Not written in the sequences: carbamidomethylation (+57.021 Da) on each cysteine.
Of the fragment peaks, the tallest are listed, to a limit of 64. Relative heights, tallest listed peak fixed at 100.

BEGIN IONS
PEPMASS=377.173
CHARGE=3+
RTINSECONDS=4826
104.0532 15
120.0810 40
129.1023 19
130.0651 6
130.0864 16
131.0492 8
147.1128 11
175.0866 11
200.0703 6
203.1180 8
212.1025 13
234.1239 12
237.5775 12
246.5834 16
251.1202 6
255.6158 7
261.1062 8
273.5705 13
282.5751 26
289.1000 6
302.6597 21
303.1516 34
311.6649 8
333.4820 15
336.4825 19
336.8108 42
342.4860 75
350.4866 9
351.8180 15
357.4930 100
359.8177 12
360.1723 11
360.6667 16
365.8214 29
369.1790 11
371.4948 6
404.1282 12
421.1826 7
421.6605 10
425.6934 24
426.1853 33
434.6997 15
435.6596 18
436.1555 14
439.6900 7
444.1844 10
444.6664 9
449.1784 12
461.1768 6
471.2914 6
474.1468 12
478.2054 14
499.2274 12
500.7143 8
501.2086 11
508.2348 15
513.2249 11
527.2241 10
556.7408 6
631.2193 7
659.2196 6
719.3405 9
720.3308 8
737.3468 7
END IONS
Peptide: NFMDLPNIK + a calcium ion in place of two protons (+37.947 Da) (site open), probability 0.90
Peak assignments: y1 at 147.1128 | y4 at 471.2914 | y6 at 737.3468 | y6++ at 369.1790 | y7++ at 434.6997 | y8++ at 508.2348 | b5 at 659.2196 | y1-H2O at 129.1023 | y1-NH3 at 130.0864 | y6-H2O at 719.3405 | y6-NH3 at 720.3308 | y6-H2O++ at 360.1723 | y6-NH3++ at 360.6667 | y7-H2O++ at 425.6934 | y7-NH3++ at 426.1853 | y8-H2O++ at 499.2274 | a2 at 234.1239 | a5 at 631.2193 | precursor-NH3+++ at 371.4948 | immonium M at 104.0532 | immonium F at 120.0810

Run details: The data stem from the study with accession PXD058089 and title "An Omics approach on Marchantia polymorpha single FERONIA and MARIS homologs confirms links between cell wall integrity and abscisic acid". Sample: Marchantia polymorpha. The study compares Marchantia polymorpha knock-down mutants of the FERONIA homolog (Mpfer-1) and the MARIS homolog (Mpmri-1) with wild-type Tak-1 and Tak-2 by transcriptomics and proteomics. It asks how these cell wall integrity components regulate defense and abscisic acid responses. Conditions of this sample: run type: fraction series; material: thallus with rhizoids; pooled conditions: Tak-1, Tak-2, Mpfer-1, Mpmri-1; extract: strong cation exchange fractionation; fraction: SCX fraction 8. Protein digestion was performed with trypsin. Spectra were acquired by HCD fragmentation; the instrument was Q Exactive Plus.